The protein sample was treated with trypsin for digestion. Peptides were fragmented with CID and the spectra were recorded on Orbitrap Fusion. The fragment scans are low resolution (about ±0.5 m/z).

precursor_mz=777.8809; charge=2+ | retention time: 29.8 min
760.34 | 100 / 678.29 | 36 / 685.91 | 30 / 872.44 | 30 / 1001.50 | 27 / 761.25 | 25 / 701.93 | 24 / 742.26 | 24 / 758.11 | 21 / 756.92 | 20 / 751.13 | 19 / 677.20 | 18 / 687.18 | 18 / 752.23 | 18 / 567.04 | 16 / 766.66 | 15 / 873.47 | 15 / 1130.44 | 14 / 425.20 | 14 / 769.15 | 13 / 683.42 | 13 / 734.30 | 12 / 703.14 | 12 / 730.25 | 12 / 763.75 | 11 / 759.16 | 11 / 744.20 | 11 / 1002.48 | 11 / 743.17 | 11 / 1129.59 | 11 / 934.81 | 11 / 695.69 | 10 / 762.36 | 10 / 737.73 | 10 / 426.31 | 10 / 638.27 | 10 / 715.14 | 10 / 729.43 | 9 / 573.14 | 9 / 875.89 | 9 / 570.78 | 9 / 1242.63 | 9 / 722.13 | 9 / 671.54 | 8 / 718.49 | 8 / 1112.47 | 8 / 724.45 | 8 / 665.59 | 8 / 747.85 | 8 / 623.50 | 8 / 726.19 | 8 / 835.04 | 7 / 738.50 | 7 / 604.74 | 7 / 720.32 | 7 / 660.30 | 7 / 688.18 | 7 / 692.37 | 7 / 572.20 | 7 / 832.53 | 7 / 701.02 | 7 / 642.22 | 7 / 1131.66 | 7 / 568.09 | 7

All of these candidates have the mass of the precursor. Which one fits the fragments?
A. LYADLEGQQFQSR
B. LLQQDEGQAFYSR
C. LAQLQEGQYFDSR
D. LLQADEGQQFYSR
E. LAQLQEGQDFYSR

The answer is E, LAQLQEGQDFYSR. b and y ions that find a matching peak: 3 for A, 3 for B, 8 for C, 5 for D and 11 for E.

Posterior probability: 0.99
Matched peaks: 425.20 y3+; 572.20 y4+; 687.18 y5+; 872.44 y7+; 1001.50 y8+; 1129.59 y9+; 1242.63 y10+; 685.91 y11++; 426.31 b4+; 683.42 b6+; 1130.44 b10+; 769.15 parent-H2O++; 688.18 y5+ isotope; 873.47 y7+ isotope; 1002.48 y8+ isotope